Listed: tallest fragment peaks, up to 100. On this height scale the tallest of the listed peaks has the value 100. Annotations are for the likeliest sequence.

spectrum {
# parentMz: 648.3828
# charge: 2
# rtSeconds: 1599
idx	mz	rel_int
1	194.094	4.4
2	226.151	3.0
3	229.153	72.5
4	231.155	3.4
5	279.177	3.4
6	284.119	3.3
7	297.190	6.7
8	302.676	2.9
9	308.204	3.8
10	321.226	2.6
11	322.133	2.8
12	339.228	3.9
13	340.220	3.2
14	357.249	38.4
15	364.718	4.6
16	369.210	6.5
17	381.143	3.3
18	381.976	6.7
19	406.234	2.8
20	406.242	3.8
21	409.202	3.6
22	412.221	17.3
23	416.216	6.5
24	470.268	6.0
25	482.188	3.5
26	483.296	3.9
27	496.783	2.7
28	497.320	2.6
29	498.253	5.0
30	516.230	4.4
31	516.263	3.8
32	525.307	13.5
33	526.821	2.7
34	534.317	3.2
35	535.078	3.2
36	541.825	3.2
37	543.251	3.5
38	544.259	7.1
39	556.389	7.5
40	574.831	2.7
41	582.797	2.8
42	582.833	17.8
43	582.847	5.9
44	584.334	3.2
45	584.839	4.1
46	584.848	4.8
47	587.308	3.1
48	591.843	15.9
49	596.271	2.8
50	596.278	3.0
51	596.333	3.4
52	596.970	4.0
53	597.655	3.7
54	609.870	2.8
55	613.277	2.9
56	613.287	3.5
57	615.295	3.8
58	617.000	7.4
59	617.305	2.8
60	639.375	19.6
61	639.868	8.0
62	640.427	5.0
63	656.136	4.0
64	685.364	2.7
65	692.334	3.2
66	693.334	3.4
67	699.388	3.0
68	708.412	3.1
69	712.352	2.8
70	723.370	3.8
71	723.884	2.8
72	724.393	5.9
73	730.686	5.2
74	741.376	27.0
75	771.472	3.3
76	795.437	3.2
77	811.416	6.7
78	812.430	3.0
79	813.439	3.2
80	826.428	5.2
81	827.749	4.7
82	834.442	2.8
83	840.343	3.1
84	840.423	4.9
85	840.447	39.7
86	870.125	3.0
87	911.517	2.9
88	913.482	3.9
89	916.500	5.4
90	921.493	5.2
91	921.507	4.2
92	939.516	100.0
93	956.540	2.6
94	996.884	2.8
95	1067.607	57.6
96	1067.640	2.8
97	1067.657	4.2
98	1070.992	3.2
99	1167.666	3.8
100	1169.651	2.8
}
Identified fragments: y2 (229.153); y3 (357.249); y7 (771.472); y11 (1167.666); y11++ (584.334); b2 (226.151); b3 (297.190); b4 (412.221); b5 (525.307); b7 (741.376); b8 (840.447); b9 (939.516); b9++ (470.268); b10 (1067.607); b10++ (534.317); b11++ (582.833); y3-NH3 (340.220); b3-H2O (279.177); b7-H2O (723.370); b9-H2O (921.507); a9 (911.517); prec-H2O++ (639.375); prec-NH3++ (639.868); int(PADIT) (498.253); int(PADITD) (613.287); y11++ M+1 (584.839)
Sequences that fit:
  KPADITDVVKPI (0.99)
Chemical formula: C59H102N14O18; Theoretical neutral mass: 1294.7497 Da; Error: +1.1 ppm; Intensity explained: 61%; Backbone bonds with an ion: 10 of 11; Precursor neutral mass: 1294.751 Da; Stretches of unproven order: T6-D7

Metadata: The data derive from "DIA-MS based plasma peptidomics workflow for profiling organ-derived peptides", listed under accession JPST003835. Organism(s): Mus musculus. Experimental condition: material: pancreas; extract: endogenous peptide extract. The peptides went into the measurement without being digested by a protease. The instrument used was timsTOF HT.